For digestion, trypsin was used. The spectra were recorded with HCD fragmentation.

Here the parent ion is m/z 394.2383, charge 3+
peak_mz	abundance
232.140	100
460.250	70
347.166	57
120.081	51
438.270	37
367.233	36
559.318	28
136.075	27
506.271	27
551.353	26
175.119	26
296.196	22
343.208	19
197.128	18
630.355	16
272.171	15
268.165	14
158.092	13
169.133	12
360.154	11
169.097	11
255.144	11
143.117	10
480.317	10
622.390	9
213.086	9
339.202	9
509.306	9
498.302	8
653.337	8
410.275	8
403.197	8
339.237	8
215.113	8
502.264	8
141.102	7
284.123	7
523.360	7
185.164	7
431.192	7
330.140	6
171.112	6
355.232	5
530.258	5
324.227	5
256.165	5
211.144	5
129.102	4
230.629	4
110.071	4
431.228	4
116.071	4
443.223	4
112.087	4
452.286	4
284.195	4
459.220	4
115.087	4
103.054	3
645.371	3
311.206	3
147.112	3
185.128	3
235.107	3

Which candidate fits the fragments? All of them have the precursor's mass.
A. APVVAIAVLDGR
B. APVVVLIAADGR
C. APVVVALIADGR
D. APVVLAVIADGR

A, peptide APVVAIAVLDGR. Matches (b and y ions) = 13 for A, 6 for B, 6 for C and 9 for D.

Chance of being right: 0.99
Peaks accounted for:
y2	232.140
y4	460.250
y3	347.166
b5	438.270
b4	367.233
y5	559.318
b6	551.353
y1	175.119
internal-PVV	296.196
internal-PV	197.128
y6	630.355
b3	268.165
y1-NH3	158.092
internal-PV-CO	169.133
b2	169.097
internal-VA-CO	143.117
internal-PVVAI	480.317
b7	622.390
a5	410.275
a4	339.237
y2-NH3	215.113
a2	141.102
a6	523.360
y3-NH3	330.140
internal-VA	171.112
internal-VAIA	355.232
internal-AIA	256.165
y4^2	230.629
y4-NH3	443.223
R-NH3 immonium	112.087
internal-VAI	284.195
internal-AI	185.128
Probably co-isolated: APDFVFYAPR, charge 3, m/z 394.87; its peaks: y2 272.171, b3 284.123, y3 343.208, b4 431.192, y4 506.271, b5 530.258, y5 653.337